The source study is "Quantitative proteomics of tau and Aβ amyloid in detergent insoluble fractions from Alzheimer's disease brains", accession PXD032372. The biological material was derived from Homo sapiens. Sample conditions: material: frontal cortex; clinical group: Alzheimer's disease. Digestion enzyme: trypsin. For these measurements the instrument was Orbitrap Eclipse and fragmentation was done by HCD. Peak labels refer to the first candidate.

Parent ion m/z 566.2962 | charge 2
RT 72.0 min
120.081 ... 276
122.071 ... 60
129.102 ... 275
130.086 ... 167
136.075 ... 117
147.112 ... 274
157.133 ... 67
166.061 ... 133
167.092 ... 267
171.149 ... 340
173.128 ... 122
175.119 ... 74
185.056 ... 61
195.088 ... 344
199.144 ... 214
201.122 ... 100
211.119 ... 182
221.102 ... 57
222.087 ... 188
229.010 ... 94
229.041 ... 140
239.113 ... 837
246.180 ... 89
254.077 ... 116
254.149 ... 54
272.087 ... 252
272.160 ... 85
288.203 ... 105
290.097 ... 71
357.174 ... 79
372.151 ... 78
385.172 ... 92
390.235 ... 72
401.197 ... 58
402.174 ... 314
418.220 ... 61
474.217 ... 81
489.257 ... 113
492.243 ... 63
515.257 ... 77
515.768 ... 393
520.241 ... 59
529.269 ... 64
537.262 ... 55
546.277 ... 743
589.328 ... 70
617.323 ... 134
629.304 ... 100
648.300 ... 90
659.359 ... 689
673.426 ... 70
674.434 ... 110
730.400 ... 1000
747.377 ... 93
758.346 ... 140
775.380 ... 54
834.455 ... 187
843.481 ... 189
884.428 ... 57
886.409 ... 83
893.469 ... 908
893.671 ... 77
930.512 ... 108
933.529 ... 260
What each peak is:
mz,ion
129.10,y1-H2O
130.09,y1-NH3
136.08,Imm-Y
147.11,y1
211.12,a2
221.10,b2-H2O
239.11,b2
246.18,y2
357.17,int. LNE
372.15,int. NEQ
402.17,b3
515.26,b4
515.77,y8 2+
520.24,int. YLNE
617.32,y5
629.30,b5
730.40,y6
758.35,b6
886.41,b7
893.47,y7
Candidate: THYLNEQVK
Probability: 0.90
Other candidates: none close
Modified residues: none
Chemical formula: C50H78N14O16
Theoretical neutral mass: 1130.5720 Da
Error: +5.1 ppm
Explained intensity: 45%
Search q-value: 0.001
Source protein: Ferritin heavy chain (FTH1, P02794)
Organism: Homo sapiens
Precursor neutral mass: 1130.578 Da
Cleavage: one end was not made by the enzyme